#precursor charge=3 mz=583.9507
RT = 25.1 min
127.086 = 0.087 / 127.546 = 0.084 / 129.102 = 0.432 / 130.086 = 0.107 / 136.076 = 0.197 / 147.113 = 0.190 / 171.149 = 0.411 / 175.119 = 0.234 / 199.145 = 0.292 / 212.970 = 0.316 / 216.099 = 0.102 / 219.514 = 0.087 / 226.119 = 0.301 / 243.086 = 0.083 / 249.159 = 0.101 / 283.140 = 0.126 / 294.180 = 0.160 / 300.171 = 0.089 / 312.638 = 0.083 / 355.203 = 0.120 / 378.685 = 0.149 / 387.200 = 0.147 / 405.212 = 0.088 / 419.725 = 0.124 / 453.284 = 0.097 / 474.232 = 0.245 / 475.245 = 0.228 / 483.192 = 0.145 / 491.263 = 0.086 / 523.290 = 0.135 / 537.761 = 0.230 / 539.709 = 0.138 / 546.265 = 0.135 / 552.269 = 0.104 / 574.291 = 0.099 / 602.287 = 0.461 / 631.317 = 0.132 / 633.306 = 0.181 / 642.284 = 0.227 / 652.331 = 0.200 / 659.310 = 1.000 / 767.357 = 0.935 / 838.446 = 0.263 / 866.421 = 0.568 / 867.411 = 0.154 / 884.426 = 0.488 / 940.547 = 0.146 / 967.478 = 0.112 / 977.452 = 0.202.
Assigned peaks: 147.113 (y1) | 294.180 (y2) | 523.290 (y4) | 652.331 (y5) | 767.357 (y6) | 866.421 (y7) | 546.265 (y9(2+)) | 474.232 (b4) | 602.287 (b5) | 659.310 (b6) | 378.685 (b7(2+)) | 884.426 (b8) | 129.102 (y1-H2O) | 130.086 (y1-NH3) | 405.212 (y3-NH3) | 977.452 (y8-NH3) | 537.761 (y9-NH3(2+)) | 642.284 (b6-NH3) | 574.291 (a5) | 631.317 (a6) | 226.119 (internal-PQ) | 283.140 (internal-QGP) | 387.200 (internal-RTE)
Match: SRTEQGPQVDETQFK
Estimated confidence: 99%
Modified residues: none
Molecular formula: C73H116N22O28
Mass error: -1.5 ppm
Matched intensity: 62%
Bond coverage: 10 of 14
Peptide ends: one end was not made by the enzyme

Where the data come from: In terms of species, the sample is from Bos taurus. Recorded for this sample: strain: German Holstein; material: kidney cortex and medulla; medium: total mixed ration, 15% crude protein. The enzyme used for digestion was trypsin. Acquired on Q Exactive HF.